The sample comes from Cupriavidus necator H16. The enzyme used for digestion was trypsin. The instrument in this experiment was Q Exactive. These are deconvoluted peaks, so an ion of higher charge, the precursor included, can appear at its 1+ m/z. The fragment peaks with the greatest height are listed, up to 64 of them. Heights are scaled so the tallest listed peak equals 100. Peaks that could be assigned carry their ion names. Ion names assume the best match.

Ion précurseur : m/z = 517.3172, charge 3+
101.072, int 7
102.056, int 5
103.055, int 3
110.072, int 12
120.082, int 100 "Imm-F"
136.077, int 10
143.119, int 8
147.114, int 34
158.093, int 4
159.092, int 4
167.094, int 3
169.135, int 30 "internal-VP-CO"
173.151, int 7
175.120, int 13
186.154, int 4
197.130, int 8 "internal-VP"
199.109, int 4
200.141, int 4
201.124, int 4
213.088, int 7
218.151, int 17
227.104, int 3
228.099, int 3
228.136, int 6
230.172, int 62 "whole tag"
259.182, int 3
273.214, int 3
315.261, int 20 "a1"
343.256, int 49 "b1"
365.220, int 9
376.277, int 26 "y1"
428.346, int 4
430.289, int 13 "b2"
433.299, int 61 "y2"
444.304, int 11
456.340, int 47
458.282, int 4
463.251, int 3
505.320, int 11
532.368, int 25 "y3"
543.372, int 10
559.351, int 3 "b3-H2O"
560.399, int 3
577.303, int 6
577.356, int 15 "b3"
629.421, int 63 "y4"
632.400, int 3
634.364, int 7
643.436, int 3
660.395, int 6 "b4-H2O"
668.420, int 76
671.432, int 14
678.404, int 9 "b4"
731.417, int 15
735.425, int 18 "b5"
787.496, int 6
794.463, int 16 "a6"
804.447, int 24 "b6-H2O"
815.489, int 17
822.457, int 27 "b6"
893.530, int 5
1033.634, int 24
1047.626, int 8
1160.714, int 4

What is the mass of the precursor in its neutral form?
With 1.00728 as the proton mass, (m/z − 1.00728) × 3 = 1548.930 Da.

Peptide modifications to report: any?
Yes. Modification list: a TMT 6/10/11-plex tag on the N-terminus and a TMT 6/10/11-plex tag on K11.

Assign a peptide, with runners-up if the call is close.
[TMT6plex]-ISFTGSVPVGK[TMT6plex] [99%]

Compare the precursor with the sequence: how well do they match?
The deviation from the calculated m/z of 517.3167 is +1.1 ppm.